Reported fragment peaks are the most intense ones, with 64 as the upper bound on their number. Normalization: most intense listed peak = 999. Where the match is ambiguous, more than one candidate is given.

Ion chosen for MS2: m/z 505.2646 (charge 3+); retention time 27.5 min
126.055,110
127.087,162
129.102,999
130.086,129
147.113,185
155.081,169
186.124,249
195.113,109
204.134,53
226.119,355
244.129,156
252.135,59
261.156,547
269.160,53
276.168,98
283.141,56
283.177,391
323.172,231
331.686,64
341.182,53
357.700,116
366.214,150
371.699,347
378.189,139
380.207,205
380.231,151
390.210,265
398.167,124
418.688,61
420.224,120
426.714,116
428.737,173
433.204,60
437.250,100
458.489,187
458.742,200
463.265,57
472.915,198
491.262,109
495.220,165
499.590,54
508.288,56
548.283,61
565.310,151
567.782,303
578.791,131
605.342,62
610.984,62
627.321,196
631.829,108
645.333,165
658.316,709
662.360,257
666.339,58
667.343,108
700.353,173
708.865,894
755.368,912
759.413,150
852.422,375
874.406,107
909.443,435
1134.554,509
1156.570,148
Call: PPGKPQGPPPQGDNK (99%)
Formula: C66H104N20O21
Mass error: +2.3 ppm
Backbone bonds with an ion: 11 of 14
Source protein: Basic salivary proline-rich protein 2 (PRB2, P02812)
Neutral mass: 1512.772 Da
Residues the ladder does not order: P5-Q6, P10-Q11, G12-D13
Labelled peaks:
y1-18	129.102
y7	755.368
y14(2+)	708.865
y6	658.316
y2	261.156
y11	1134.554
y9	909.443
int PGK	283.177
y8	852.422
int PQ	226.119
b8-17(2+)	371.699
y11(2+)	567.782
b7	662.360
int GK	186.124
b7-17(2+)	323.172
b8(2+)	380.207
y14(3+)	472.915
b13(2+)	627.321
y1	147.113
y14-17(2+)	700.353
b9(2+)	428.737
int PG	155.081
b7-17	645.333
int PPQGD	495.220
int PG-28	127.087
y2-17	244.129
int PGKPQG	565.310
b4	380.231
b8	759.413
y7(2+)	378.189
y1-17	130.086
int PQGD	398.167
b9-17(2+)	420.224
y8(2+)	426.714
b2	195.113
y12(2+)	631.829
b7(2+)	331.686
b6	605.342
y4	433.204
b3	252.135
int PQG	283.141
int PGKPQ	508.288
prec-17(3+)	499.590

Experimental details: The specimen is from Homo sapiens. Spectra were acquired by HCD fragmentation.